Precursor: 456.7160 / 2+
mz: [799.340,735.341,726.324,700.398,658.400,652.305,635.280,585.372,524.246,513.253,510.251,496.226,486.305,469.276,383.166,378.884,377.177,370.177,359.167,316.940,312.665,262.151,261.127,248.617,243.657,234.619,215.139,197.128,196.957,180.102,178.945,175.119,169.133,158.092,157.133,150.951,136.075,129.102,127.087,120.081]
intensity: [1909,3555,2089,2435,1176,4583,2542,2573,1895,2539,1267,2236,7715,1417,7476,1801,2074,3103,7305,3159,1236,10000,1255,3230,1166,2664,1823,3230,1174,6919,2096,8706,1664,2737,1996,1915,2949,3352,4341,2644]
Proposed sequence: IM(+15.99)QFDSR
Assignment confidence: very strong
Modified residues: oxidation on M2; Formula: C38H61N11O13S; Explained intensity: 41%; Backbone bonds with an ion: 6 of 6; Organism: Salpingoeca rosetta; Order not fixed by the main ion series: none
Fragment matches: 175.119 [y1]; 262.151 [y2]; 377.177 [y3]; 524.246 [y4]; 652.305 [y5]; 799.340 [y6]; 261.127 [b2]; 158.092 [y1-NH3]; 359.167 [y3-H2O]; 635.280 [y5-NH3]; 735.341 [y6-CH4SO]; 197.128 [b2-CH4SO]; 120.081 [imm(F)]

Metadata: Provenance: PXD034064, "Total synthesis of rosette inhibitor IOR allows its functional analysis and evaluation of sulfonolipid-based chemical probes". enzyme=trypsin.